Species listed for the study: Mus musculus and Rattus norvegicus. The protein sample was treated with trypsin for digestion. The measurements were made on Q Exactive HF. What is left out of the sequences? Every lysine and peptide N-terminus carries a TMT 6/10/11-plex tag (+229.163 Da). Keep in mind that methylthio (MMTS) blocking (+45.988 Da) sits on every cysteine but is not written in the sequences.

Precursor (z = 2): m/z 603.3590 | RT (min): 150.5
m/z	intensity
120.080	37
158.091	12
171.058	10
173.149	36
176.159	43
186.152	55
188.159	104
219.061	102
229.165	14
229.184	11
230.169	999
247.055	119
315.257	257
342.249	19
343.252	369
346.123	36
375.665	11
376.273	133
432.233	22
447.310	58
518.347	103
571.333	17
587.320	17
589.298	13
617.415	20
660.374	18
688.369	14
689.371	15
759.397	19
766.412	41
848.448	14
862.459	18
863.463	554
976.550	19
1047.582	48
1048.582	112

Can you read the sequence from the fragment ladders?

Precursor: m/z 603.3590; charge: 2+; neutral mass: 1204.703 Da.

For the y series, read from the C-terminus and start from water plus a proton (19.018):
y1 376.273: +357.255 = K(+229.16)
y2 447.310: +71.037 = A
y3 518.347: +71.037 = A
y4 617.415: +99.068 = V
y5 766.412: +148.997 = C(+45.99)
y6 863.463: +97.051 = P
From the final y ion to the full peptide (MH+): 342.25 = L/I with the terminal +229.16

Reading the b ions from the N-terminus, with a proton (1.007) as the start:
b1 343.252: +342.245 = L/I with the terminal +229.16
b3 589.298: +246.046 = possibly C(+45.99) + P
b4 688.369: +99.071 = V
Last b ion to whole peptide (MH+, less water): 499.33 = a gap of unknown composition

We match the spectrum to LPCVAAK, calculated mass 1204.708 Da. The ladders do not distinguish L from I.

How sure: 0.99
Fragment matches:
| m/z | ion |
|---|---|
| 376.273 | y1 +K |
| 447.310 | y2 +A |
| 518.347 | y3 +A |
| 617.415 | y4 +V |
| 766.412 | y5 +C |
| 863.463 | y6 +P |
| 432.233 | y6(2+) |
| 343.252 | b1 +L |
| 589.298 | b3 +PC |
| 688.369 | b4 +V |
| 315.257 | a1 |
| 660.374 | a4 |
| 219.061 | int PC-CO |
| 247.055 | int PC |
| 346.123 | int PCV |
| 230.169 | tag ion |